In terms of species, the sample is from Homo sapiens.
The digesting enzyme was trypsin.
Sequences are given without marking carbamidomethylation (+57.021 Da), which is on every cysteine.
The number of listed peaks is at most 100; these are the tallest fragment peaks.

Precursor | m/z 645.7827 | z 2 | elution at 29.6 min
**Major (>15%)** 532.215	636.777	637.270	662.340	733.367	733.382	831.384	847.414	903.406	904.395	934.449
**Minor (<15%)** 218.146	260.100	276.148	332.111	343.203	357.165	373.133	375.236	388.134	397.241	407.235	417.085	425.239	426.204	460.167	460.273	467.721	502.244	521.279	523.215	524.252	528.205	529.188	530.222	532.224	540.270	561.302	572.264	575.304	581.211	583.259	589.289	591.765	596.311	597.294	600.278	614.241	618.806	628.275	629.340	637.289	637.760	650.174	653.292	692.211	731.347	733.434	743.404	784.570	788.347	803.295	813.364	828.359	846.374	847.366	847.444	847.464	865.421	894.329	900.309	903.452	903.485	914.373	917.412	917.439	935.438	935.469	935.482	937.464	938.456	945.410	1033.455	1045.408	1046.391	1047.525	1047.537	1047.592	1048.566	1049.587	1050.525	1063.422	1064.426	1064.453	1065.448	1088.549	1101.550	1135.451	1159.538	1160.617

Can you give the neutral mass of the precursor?
Result 1289.551 Da; calc: (m/z − 1.00728) × 2.

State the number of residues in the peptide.
Residues: 10.

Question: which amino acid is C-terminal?
Arginine (R)

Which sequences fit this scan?
1) QVCGDY(ph)LLSR (99%)

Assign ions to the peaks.
375.236 -> y3 | 523.215 -> y8-H2O²⁺ | 532.215 -> y8²⁺ | 636.777 -> precursor-H2O²⁺ | 637.270 -> precursor-NH3²⁺ | 731.347 -> y5 | 828.359 -> y6-H2O | 846.374 -> y6 | 903.406 -> y7 | 1045.408 -> y8-H2O | 1046.391 -> y8-NH3 | 1063.422 -> y8 | 1064.426 -> y8 13C
Probably co-isolated: ELISNASDALEK, charge 2, m/z 645.33; its peaks: 460.273 -> y4 | 575.304 -> y5 | 733.367 -> y7 | 847.414 -> y8 | 934.449 -> y9 | 1047.525 -> y10 | 1160.617 -> y11